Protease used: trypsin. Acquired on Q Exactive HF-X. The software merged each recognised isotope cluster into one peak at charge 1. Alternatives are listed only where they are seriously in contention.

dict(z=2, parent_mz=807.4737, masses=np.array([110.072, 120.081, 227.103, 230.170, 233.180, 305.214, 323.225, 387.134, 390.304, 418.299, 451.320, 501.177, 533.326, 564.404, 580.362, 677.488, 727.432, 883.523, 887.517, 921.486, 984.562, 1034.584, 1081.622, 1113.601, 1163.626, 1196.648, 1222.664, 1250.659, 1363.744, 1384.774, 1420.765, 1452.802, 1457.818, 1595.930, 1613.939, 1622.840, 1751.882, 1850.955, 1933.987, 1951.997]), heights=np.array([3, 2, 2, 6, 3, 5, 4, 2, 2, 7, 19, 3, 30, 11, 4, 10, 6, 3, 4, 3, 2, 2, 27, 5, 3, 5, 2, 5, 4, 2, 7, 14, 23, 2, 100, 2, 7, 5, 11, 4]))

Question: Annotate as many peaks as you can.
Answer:
| m/z | ion |
|---|---|
| 120.081 | Imm-F |
| 305.214 | intact tag |
| 390.304 | a1 |
| 418.299 | b1 |
| 451.320 | y1 |
| 533.326 | b2 |
| 580.362 | y2 |
| 727.432 | y3 |
| 883.523 | y5 |
| 887.517 | b6 |
| 984.562 | y6 |
| 1034.584 | b7 |
| 1081.622 | y7 |
| 1163.626 | b8 |
| 1196.648 | y8 |
| 1613.939 | precursor |

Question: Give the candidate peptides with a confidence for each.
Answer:
1. [+304.2071]-LDPTGVFEK[+304.2071]	0.99